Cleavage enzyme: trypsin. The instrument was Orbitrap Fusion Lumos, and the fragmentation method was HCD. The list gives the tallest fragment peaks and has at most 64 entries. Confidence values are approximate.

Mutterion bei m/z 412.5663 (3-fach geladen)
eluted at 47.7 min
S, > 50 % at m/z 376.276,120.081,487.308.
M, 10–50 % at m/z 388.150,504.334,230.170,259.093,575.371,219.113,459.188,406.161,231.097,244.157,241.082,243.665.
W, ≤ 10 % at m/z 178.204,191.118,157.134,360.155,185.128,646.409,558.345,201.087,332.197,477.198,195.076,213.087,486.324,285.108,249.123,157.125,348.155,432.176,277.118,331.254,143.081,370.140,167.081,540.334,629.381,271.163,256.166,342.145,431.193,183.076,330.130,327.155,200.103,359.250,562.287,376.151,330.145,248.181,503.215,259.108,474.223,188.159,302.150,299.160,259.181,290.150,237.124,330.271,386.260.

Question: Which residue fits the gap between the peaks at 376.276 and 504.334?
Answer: Difference 128.058, in line with glutamine (Q) (residue mass 128.059).

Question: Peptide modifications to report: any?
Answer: Yes, it carries a TMT 6/10/11-plex tag on K9.

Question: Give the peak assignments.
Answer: imm F 120.081; internal AA 143.081; internal AL-CO 157.134; internal AL 185.128; internal FA-CO 191.118; internal AQ 200.103; internal FA 219.113; tag ion 230.170; a2 231.097; b2-H2O 241.082; y2-NH3++ 244.157; internal EF-CO 249.123; internal ALA 256.166; b2 259.093; internal EF-H2O 259.108; internal EF 277.118; internal EFA-H2O 330.145; internal FAL 332.197; internal EFA 348.155; y1-NH3 359.250; y1 376.276; b3-H2O 388.150; b3 406.161; b4-H2O 459.188; b4 477.198; y2-H2O 486.324; y2-NH3 487.308; y2 504.334; y3-NH3 558.345; y3 575.371; y4-NH3 629.381; y4 646.409

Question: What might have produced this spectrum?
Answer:
1. EEFALAAQK(+229.16): 99%

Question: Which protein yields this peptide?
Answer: Electrogenic aspartate/glutamate antiporter SLC25A13, mitochondrial (Slc25a13, Q9QXX4), residues 252 to 260.

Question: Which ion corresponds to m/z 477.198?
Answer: At m/z 477.198 the ion is b4, which denotes the first 4 residues (EEFA), charge 1+.

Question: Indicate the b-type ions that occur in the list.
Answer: b2, b3 and b4.